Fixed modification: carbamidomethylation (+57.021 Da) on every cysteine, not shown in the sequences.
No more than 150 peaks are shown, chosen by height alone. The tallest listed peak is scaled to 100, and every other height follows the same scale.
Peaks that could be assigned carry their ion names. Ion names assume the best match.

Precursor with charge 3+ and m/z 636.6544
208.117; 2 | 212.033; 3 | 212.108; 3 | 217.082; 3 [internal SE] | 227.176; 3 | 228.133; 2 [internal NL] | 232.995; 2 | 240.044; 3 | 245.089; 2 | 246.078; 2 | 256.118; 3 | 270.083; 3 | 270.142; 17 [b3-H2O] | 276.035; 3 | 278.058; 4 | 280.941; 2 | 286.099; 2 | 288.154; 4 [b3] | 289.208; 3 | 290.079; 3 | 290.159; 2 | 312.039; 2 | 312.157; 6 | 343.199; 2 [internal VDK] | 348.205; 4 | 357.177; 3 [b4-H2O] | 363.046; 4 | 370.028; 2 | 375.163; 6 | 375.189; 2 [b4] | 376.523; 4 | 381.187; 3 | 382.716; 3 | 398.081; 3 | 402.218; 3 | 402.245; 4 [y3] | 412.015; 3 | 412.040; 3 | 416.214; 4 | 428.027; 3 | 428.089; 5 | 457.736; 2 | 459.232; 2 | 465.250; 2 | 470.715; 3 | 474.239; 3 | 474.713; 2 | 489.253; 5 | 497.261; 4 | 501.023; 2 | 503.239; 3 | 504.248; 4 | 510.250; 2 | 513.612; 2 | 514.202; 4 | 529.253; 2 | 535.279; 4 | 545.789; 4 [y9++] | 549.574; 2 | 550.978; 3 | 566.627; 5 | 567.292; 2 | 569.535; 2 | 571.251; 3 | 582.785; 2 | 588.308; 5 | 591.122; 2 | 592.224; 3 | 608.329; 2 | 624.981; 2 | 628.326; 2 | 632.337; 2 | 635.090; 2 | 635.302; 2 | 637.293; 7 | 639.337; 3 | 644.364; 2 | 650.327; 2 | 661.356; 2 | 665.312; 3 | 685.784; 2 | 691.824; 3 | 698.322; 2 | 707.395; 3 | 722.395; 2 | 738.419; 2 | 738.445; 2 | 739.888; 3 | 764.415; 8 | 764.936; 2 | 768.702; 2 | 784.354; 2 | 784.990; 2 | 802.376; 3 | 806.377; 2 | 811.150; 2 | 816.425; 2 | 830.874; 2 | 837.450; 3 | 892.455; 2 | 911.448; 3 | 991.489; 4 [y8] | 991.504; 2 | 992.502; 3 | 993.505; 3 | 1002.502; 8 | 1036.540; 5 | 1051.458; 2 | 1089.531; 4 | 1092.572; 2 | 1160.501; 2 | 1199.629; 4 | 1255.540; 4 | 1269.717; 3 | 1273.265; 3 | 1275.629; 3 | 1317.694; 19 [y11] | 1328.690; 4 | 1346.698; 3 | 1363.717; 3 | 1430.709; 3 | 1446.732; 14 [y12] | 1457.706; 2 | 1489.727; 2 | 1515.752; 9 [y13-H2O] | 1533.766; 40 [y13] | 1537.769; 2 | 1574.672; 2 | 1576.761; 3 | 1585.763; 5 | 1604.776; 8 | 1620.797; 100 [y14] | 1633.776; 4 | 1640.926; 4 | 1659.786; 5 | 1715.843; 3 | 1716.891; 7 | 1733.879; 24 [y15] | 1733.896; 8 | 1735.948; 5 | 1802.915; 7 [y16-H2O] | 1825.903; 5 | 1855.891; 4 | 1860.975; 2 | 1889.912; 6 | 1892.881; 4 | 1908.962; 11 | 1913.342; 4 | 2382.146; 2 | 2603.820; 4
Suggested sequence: SSLSSENLVSCVDKNLR
P(correct): 99%
Elemental formula: C77H134N24O30S; Monoisotopic mass: 1906.9418 Da; Intensity explained: 38%; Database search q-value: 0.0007; Protein: Long-chain-fatty-acid--CoA ligase 2 (FAA2, P39518); Protein positions: 77-93; Observed mass: 1906.941 Da

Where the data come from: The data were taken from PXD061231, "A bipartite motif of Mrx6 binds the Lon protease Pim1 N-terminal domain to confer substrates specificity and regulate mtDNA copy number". The sample was obtained from Saccharomyces cerevisiae. Experimental condition: material: mitochondria. Protein digestion was performed with trypsin. For these measurements the instrument was impact II. Fragment peaks have been charge-reduced to 1+ wherever their charge could be determined.